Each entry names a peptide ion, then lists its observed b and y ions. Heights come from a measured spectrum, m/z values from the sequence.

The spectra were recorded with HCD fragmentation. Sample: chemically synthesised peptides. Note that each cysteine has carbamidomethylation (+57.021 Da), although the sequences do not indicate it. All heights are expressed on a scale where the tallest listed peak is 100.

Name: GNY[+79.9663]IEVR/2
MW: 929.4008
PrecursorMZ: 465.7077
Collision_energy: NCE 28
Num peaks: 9
172.072 31 b2
175.119 34 y1
274.187 52 y2
403.230 100 y3
415.101 47 b3
437.197 11 y6++
516.314 64 y4
528.185 3 b4
759.344 79 y5

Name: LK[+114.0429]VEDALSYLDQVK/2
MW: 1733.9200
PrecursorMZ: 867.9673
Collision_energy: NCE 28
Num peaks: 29
147.113 6 y1
246.181 6 y2
356.229 48 b2
374.240 10 y3
455.298 36 b3
489.267 19 y4
584.340 11 b4
602.351 13 y5
623.838 2 b10++
681.351 3 b11++
699.367 10 b5
745.380 1 b12++
765.414 16 y6
770.404 13 b6
794.914 2 b13++
811.425 35 y13++
852.446 41 y7
883.488 18 b7
965.530 24 y8
970.520 6 b8
1036.567 23 y9
1133.584 7 b9
1151.594 28 y10
1246.668 5 b10
1280.637 61 y11
1361.695 6 b11
1379.705 100 y12
1489.753 2 b12
1588.822 2 b13

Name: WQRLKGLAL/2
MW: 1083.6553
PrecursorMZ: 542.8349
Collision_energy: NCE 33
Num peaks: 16
132.102 66 y1
203.139 100 y2
315.145 12 b2
385.227 29 b6++
441.769 62 b7++
449.795 10 y8++
471.246 30 b3
477.288 73 b8++
501.340 15 y5
584.330 21 b4
712.425 83 b5
769.447 55 b6
770.525 21 y7
882.531 82 b7
898.583 38 y8
953.568 21 b8

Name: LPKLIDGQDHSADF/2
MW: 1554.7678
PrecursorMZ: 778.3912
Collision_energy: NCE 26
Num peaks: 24
166.086 4 y1
211.144 18 b2
281.113 8 y2
339.239 50 b3
439.182 7 y4
452.323 54 b4
559.304 10 b10++
565.407 23 b5
576.241 18 y5
602.820 26 b11++
638.338 38 b12++
673.323 65 y12++
680.434 38 b6
691.268 8 y6
695.852 100 b13++
721.849 90 y13++
865.514 6 b8
876.348 38 y8
980.541 11 b9
991.375 38 y9
1104.459 57 y10
1117.600 7 b10
1217.543 43 y11
1345.638 12 y12

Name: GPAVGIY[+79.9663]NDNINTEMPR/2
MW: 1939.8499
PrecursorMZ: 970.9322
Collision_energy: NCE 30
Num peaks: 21
155.081 20 b2
175.119 6 y1
226.119 100 b3
272.172 50 y2
325.187 23 b4
382.208 9 b5
403.212 23 y3
495.293 10 b6
532.255 12 y4
633.302 23 y5
738.322 6 b7
747.345 47 y6
858.377 13 y14++
860.429 18 y7
967.392 5 b9
974.472 41 y8
1089.499 20 y9
1203.542 34 y10
1446.572 34 y11
1559.656 11 y12
1616.677 55 y13